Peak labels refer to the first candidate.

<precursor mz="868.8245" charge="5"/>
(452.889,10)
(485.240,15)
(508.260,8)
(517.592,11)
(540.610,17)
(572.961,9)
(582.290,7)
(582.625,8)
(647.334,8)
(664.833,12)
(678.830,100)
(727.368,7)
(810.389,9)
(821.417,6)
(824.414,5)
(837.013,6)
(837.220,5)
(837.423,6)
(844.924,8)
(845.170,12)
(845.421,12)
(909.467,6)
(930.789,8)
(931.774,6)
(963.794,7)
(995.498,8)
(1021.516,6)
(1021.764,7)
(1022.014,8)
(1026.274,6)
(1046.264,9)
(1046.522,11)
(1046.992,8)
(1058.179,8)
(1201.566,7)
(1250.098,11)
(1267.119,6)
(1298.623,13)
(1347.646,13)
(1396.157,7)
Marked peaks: 647.334 = y6, 810.389 = y7 +Y, 909.467 = y8 +V, 1046.992 = y19++, 1201.566 = y22++ +PPD, 1250.098 = y23++ +P, 1298.623 = y24++ +P, 930.789 = y26+++ +PP, 995.498 = y28+++ +PP, 678.830 = b12++, 452.889 = b12+++, 727.368 = b13++ +P, 485.240 = b13+++, 517.592 = b14+++ +P, 824.414 = b15++ +P, 582.290 = b16+++ +P, 582.625 = b16+++ iso1
Top hit: RGPSRYGPQYGHPPPPPPPPDYGPHADSPVLM[Oxidation]VYGLDQSK, probable
Modifications: oxidation on M32
Molecular formula: C197H287N53O57S
Monoisotopic mass: 4339.0909 Da
Precursor error: -1.1 ppm
From protein: Heterogeneous nuclear ribonucleoprotein L (Hnrnpl, Q8R081)
Species: Mus musculus
Residues the ladder does not order: R1-H12, P19-D21, Y22-M32, G35-K40

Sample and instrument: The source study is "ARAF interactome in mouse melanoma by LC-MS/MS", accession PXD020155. The origin of the sample is Mus musculus. Conditions of this sample: strain: NRAS-mutated mouse melanoma cells; material: cultured melanoma cells; medium: HAM F-12 with 10% fetal bovine serum; extract: anti-ARAF immunoprecipitation, on-bead tryptic digest. Cleavage enzyme: trypsin. Run on Q Exactive HF-X, fragmented with HCD.